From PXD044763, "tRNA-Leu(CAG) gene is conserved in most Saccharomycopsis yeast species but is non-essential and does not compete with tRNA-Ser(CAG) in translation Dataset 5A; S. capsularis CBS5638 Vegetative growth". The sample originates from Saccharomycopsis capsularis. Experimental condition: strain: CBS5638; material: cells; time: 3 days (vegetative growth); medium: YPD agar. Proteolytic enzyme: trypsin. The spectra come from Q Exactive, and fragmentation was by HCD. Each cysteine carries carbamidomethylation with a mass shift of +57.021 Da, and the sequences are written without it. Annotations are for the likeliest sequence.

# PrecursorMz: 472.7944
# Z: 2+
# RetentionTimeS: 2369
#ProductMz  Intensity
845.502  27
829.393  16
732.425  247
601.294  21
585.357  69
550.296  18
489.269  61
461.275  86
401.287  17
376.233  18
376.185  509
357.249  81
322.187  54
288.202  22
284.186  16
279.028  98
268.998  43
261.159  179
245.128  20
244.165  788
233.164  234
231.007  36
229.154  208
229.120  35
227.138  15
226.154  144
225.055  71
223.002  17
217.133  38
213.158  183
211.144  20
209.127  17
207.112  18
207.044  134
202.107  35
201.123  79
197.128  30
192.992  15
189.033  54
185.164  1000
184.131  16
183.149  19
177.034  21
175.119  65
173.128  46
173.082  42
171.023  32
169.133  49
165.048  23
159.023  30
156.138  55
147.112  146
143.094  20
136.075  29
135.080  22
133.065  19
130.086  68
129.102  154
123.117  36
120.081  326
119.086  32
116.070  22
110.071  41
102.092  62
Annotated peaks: 147.11 is y1, 244.17 is y2, 357.25 is y3, 585.36 is y5, 732.43 is y6, 845.50 is y7, 213.16 is b2, 129.10 is y1-H2O, 130.09 is y1-NH3, 226.15 is y2-H2O, 227.14 is y2-NH3, 185.16 is a2, 183.15 is int(IP-CO), 211.14 is int(IP), 233.16 is int(IF-CO), 261.16 is int(IF), 376.19 is int(FID), 489.27 is int(IFID), 120.08 is imm(F)
Proposed sequence: VIFIDIPK
Confidence: secure, 98%
Alternative assignments: none
Elemental formula: C47H77N9O11 | Monoisotopic mass: 943.5743 Da | Precursor error: -0.0 ppm | Explained intensity: 69% | Bond coverage: 6 of 7 | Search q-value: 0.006 | Protein: Amine oxidase (DASC09_035260, A0AAV5QNJ5) | Residues: 201-208 | Neutral mass: 943.574 Da